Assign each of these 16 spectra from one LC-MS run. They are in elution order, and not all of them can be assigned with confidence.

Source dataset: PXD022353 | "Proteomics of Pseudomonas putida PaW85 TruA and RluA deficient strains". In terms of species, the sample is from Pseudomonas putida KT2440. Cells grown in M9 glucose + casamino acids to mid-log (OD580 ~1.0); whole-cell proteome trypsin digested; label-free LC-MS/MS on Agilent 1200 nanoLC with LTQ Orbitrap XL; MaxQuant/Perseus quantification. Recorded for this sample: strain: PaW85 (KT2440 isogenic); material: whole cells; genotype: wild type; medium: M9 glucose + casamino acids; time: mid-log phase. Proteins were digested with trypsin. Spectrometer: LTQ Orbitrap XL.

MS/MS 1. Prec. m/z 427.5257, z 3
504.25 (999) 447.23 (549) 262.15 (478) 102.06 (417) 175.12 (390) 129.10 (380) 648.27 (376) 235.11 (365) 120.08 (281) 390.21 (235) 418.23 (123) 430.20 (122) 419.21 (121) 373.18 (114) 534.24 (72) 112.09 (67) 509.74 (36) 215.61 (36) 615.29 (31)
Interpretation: DFRN[+0.9840]NEGGQSR
Confidence: 65%
Could also be: DFRNN[+0.9840]EGGQSR, 35%
Protein: Basic-amino-acid specific porin OprD (oprD, Q88NK1)
Assignments (best match):
| m/z | ion |
|---|---|
| 504.25 | y5 |
| 447.23 | y4 |
| 262.15 | y2 |
| 102.06 | imm. E |
| 175.12 | y1 |
| 648.27 | b5 |
| 235.11 | a2 |
| 120.08 | imm. F |
| 390.21 | y3 |
| 430.20 | y4-NH3 |
| 419.21 | b3 |
| 373.18 | y3-NH3 |
| 112.09 | imm. R-NH3 |
| 509.74 | y9(2+) |
| 215.61 | y4-NH3(2+) |
| 615.29 | y6-H2O |

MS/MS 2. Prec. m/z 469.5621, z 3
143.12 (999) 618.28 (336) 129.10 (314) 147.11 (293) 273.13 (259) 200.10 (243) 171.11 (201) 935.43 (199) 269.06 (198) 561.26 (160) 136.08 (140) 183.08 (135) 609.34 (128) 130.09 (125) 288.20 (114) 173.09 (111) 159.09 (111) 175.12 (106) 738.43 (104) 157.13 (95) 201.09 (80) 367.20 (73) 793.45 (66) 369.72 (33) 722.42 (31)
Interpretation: AVNWSDDRDSIK picked at isotope +1
Confidence: 90%
Molecular formula: C59H92N18O22
Calculated monoisotopic mass: 1404.6634 Da
Protein: OLD protein-like TOPRIM domain-containing protein (PP_3680, Q88GP0)
Assignments:
| m/z | ion |
|---|---|
| 143.12 | a2 |
| 618.28 | y10(2+) |
| 129.10 | y1-H2O |
| 147.11 | y1 |
| 171.11 | b2 |
| 935.43 | y8 |
| 561.26 | y9(2+) |
| 130.09 | y1-NH3 |
| 159.09 | imm. W |
| 367.20 | y6(2+) |

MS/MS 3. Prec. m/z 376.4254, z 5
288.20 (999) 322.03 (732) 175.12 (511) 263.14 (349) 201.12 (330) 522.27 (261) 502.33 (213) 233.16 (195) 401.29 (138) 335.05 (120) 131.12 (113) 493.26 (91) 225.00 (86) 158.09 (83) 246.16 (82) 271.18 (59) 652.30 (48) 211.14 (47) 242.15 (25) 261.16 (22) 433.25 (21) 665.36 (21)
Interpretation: LQGVKINDKHIETILR picked at isotope +1
Confidence: 90%
Molecular formula: C83H145N25O24
Calculated monoisotopic mass: 1876.0894 Da
Protein: DNA-directed RNA polymerase subunit beta' (rpoC, Q88QP1)
Assignments:
| m/z | ion |
|---|---|
| 288.20 | y2 |
| 175.12 | y1 |
| 502.33 | y4 |
| 401.29 | y3 |
| 158.09 | y1-NH3 |
| 271.18 | a3 |
| 242.15 | b2 |

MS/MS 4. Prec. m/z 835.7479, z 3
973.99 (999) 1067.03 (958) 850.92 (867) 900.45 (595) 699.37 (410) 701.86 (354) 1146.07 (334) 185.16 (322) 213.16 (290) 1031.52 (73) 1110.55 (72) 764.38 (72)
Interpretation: ATAQWFVGMDKQPSTGEPLRER picked at isotope +1
Confidence: 60%
Assignments:
| m/z | ion |
|---|---|
| 973.99 | y17(2+) |
| 1067.03 | y18(2+) |
| 850.92 | y15(2+) |
| 900.45 | y16(2+) |
| 699.37 | y12(2+) |

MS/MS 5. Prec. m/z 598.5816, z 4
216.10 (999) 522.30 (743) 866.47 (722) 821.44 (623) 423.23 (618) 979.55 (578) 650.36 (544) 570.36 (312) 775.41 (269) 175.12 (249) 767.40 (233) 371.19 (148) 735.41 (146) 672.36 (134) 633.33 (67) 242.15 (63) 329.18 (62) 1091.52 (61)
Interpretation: DTSLRVPTGTKGTVIDVQVFTR picked at isotope +1
Confidence: 90%
Molecular formula: C104H176N30O34
Calculated monoisotopic mass: 2389.2965 Da
Protein: DNA-directed RNA polymerase subunit beta (rpoB, Q88QP2)
Assignments:
| m/z | ion |
|---|---|
| 522.30 | y4 |
| 821.44 | b16(2+) |
| 423.23 | y3 |
| 650.36 | y5 |
| 175.12 | y1 |
| 633.33 | y5-NH3 |

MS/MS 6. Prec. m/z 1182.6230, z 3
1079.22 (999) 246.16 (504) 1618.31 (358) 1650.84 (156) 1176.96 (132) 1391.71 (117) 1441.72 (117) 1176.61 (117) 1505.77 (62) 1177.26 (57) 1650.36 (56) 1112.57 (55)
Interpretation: LPVPKEVC[+57.0215]EAYGVEGLEFGREYIIPKPLDAR picked at isotope +1
Confidence: 60%
Assignments:
| m/z | ion |
|---|---|
| 246.16 | y2 |
| 1618.31 | y28(2+) |
| 1391.71 | y24(2+) |
| 1176.61 | precursor-NH3(3+) |
| 1505.77 | y26(2+) |
| 1650.36 | b29(2+) |

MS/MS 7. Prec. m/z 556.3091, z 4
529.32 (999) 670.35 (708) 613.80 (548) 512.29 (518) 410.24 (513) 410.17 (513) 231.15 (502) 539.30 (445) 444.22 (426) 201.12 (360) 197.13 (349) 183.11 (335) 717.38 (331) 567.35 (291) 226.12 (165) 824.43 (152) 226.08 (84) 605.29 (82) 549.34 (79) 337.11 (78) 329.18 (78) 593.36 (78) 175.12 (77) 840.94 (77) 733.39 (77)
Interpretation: LSQLVDIILDGAHLKGNGAMR picked at isotope +1
Confidence: 90%
Molecular formula: C96H165N29O29S
Calculated monoisotopic mass: 2220.2049 Da
Protein: Flagellar brake protein YcgR (ycgR, Q88EQ6)
Assignments:
| m/z | ion |
|---|---|
| 670.35 | y13(2+) |
| 613.80 | y12(2+) |
| 201.12 | b2 |
| 183.11 | b2-H2O |
| 605.29 | y6 |
| 329.18 | b3 |
| 175.12 | y1 |
| 840.94 | y16(2+) |
| 733.39 | y7 |

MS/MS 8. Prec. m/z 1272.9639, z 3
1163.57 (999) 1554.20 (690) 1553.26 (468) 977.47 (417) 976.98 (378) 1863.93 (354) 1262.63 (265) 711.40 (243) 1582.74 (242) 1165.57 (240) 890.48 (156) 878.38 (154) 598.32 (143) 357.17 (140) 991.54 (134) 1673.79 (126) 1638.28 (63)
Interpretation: GALDIAGLPGKLADC[+57.0215]QEKDPALSELYLVEGDSAGGSAK picked at isotope +1
Confidence: 60%
Assignments:
| m/z | ion |
|---|---|
| 1553.26 | y30(2+) |
| 977.47 | y11 |
| 976.98 | b19(2+) |
| 1863.93 | y19 |
| 711.40 | b8 |
| 1582.74 | y16 |
| 878.38 | y10 |
| 598.32 | b7 |
| 357.17 | b4 |
| 1638.28 | y32(2+) |

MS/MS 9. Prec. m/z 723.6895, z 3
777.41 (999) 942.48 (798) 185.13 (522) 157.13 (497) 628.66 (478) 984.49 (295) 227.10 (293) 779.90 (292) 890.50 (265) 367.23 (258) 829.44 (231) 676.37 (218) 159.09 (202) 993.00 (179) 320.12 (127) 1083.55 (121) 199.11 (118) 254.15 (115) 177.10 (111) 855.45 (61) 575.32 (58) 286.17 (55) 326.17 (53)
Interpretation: EEWKDLSFDQITTEWLK picked at isotope +1
Confidence: 90%
Molecular formula: C100H146N22O32
Calculated monoisotopic mass: 2167.0474 Da
Protein: Helicase HerA central domain-containing protein (PP_4448, Q88EL4)
Assignments:
| m/z | ion |
|---|---|
| 777.41 | y6 |
| 890.50 | y7 |
| 676.37 | y5 |
| 159.09 | imm. W |
| 575.32 | y4 |

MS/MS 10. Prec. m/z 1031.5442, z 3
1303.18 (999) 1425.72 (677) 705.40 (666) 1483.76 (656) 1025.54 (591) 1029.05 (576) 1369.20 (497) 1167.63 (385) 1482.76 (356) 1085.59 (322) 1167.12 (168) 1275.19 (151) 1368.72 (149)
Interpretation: KLNMGSQYLGAFTVGDQLLWGAAEPLRR picked at isotope +1
Confidence: 45%
Could also be: KLNMGSQYIGAFTVGDQLLWGAAEPLRR picked at isotope +1, 45%
Assignments (best match):
| m/z | ion |
|---|---|
| 1303.18 | y24(2+) |
| 1425.72 | y26(2+) |
| 705.40 | y12(2+) |
| 1025.54 | precursor-NH3(3+) |
| 1029.05 | y19(2+) |
| 1167.63 | y21(2+) 13C |
| 1085.59 | y20(2+) |
| 1167.12 | y21(2+) |
| 1368.72 | y25(2+) |

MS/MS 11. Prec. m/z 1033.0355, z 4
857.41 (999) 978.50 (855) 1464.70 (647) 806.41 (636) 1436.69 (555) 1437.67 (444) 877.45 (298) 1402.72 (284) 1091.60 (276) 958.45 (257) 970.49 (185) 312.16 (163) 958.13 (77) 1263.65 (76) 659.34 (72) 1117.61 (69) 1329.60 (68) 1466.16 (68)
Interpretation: SELITYHAEDGIATLTLNNGKVNAISPDVITAFNAALDR picked at isotope +1
Confidence: 45%
Could also be: SELITYHAEDGIATLTLNN[+0.9840]GKVNAISPDVITAFNAALDR, 10%
Assignments (best match):
| m/z | ion |
|---|---|
| 978.50 | y9 |
| 806.41 | y7 |
| 877.45 | y8 |
| 1402.72 | y13 |
| 1091.60 | y10 |
| 312.16 | b3-H2O |
| 1263.65 | b24(2+) |
| 659.34 | y6 |

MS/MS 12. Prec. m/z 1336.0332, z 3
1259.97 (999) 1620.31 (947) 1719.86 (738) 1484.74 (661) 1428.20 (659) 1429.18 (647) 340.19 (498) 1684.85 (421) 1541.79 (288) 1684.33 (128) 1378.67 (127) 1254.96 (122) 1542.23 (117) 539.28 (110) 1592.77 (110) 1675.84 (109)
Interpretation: LLPEIAQGTLITSNEIEGLTLHAGHFTSLTAQEQTNR picked at isotope +2
Confidence: 60%
Assignments:
| m/z | ion |
|---|---|
| 1259.97 | y35(3+) |
| 1620.31 | y30(2+) |
| 1719.86 | y32(2+) |
| 1484.74 | y27(2+) |
| 1428.20 | y26(2+) |
| 340.19 | internal-LPE |
| 1684.33 | y31(2+) |
| 1378.67 | y12-NH3 |
| 539.28 | internal-PEIAQ |
| 1675.84 | y31-NH3(2+) |

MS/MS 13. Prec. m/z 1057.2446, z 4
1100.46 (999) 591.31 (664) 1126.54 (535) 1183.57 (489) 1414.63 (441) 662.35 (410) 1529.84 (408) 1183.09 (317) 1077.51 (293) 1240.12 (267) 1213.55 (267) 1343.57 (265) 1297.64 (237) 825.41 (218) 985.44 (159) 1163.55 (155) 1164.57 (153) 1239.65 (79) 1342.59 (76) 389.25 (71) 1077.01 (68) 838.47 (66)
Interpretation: NGC[+57.0215]ILHYQQNDAPLKDGDLVLIDAGC[+57.0215]EIDC[+57.0215]YASDITR picked at isotope +3
Confidence: 90%
Molecular formula: C178H280N50O63S3
Calculated monoisotopic mass: 4221.9405 Da
Protein: Xaa-Pro aminopeptidase (pepP, Q88CI1)
Assignments:
| m/z | ion |
|---|---|
| 1100.46 | y9 |
| 591.31 | y5 |
| 1126.54 | b20(2+) |
| 1414.63 | b12 |
| 662.35 | y6 |
| 1183.09 | b21(2+) |
| 1077.51 | b19(2+) 13C |
| 1213.55 | y10 |
| 1343.57 | b11 |
| 825.41 | y7 |
| 985.44 | y8 |
| 1239.65 | b22(2+) |
| 1342.59 | y11 |
| 389.25 | y3 |
| 1077.01 | b19(2+) |

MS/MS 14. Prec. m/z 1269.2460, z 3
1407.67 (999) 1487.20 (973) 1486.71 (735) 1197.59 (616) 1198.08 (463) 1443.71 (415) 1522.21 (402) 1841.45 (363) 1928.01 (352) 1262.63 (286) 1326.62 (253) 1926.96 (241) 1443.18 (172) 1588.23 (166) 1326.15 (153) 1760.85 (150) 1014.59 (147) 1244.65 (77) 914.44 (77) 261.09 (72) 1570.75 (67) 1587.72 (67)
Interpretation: EMIEEMASAYQEPEQVIAWYYKNDQQLN[+0.9840]EVR
Confidence: 35%
Could also be: EMIEEMASAYQEPEQVIAWYYKN[+0.9840]DQQLNEVR, 25%; EMIEEMASAYQEPEQVIAWYYKNDQQ[+0.9840]LNEVR, 10%; EMIEEMASAYQEPEQVIAWYYKNDQ[+0.9840]QLNEVR, 10%
Protein: Trigger factor (tig, Q88KJ1)
Assignments (best match):
| m/z | ion |
|---|---|
| 1407.67 | y11 |
| 1486.71 | y24(2+) |
| 1197.59 | y19(2+) |
| 1522.21 | y25(2+) |
| 1443.18 | y23(2+) |
| 1588.23 | b26(2+) |
| 1326.15 | y21(2+) |
| 1244.65 | y10 |
| 914.44 | y14(2+) |
| 261.09 | b2 |
| 1570.75 | y12 |
| 1587.72 | y26(2+) |

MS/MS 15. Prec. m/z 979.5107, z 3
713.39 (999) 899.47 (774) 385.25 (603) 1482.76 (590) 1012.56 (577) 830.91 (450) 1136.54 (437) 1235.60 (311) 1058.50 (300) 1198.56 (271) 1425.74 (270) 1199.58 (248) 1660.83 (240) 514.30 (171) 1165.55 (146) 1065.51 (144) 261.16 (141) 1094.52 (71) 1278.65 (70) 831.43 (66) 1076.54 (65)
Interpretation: KLNMGSQYLGAFTVGDQLLWGAAEPLR picked at isotope +1
Confidence: 25%
Could also be: KLNMGSQYIGAFTVGDQLLWGAAEPLR picked at isotope +1, 25%
Assignments (best match):
| m/z | ion |
|---|---|
| 713.39 | y7 |
| 899.47 | y8 |
| 385.25 | y3 |
| 1012.56 | y9 |
| 1425.74 | y13 |
| 514.30 | y4 |

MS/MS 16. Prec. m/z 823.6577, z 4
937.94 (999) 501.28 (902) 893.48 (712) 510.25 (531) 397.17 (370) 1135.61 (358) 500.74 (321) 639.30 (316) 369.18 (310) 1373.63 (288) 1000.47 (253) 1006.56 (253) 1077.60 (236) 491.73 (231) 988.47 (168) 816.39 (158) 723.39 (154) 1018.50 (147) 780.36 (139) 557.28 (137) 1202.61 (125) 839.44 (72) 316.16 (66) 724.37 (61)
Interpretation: SPLAAGGDFTTLALTPFAWGSDFDTHLPASAR picked at isotope +1
Confidence: 90%
Molecular formula: C150H220N38O46
Calculated monoisotopic mass: 3289.6044 Da
Protein: Acyl-homoserine lactone acylase QuiP (quiP, Q88NU6)
Assignments:
| m/z | ion |
|---|---|
| 937.94 | y17(2+) |
| 501.28 | y5 |
| 1373.63 | y13 |
| 1000.47 | b11-H2O |
| 988.47 | y18(2+) |
| 816.39 | b9 |
| 1018.50 | b11 |
| 780.36 | y14(2+) |
| 1202.61 | b13 |
| 316.16 | y3-NH3 |